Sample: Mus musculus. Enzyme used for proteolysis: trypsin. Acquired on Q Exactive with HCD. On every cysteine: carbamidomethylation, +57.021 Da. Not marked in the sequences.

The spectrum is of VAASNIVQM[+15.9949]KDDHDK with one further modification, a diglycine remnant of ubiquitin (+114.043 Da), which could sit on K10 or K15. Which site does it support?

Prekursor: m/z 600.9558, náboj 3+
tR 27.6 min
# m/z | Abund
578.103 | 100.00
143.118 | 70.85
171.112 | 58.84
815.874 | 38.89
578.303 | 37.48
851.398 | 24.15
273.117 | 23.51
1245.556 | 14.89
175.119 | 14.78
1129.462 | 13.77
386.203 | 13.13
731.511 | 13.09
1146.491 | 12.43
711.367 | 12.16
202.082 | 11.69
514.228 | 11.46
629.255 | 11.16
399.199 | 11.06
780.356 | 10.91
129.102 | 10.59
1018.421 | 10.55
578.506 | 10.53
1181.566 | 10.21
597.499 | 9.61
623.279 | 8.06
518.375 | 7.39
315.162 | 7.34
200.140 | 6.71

The fragment evidence, y3 at 399.199, y4 at 514.228 and y5 at 629.255, agrees with K10 but not with K15. The modification lies on K10, hence VAASNIVQM[+15.9949]K[+114.0429]DDHDK.

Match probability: 99%
Interpreted peaks: 399.199 is y3 +HDK, 514.228 is y4 +D, 629.255 is y5 +D, 1018.421 is y7 +M[+15.9949]K[+114.0429], 1146.491 is y8 +Q, 1245.556 is y9 +V, 623.279 is y9 2+, 780.356 is y12 2+ +SNI, 815.874 is y13 2+ +A, 851.398 is y14 2+ +A, 171.112 is b2 +VA, 129.102 is y1-H2O, 1129.462 is y8-NH3, 578.303 is b10-NH3 2+, 143.118 is a2, 202.082 is int(SN), 273.117 is int(ASN), 386.203 is int(ASNI)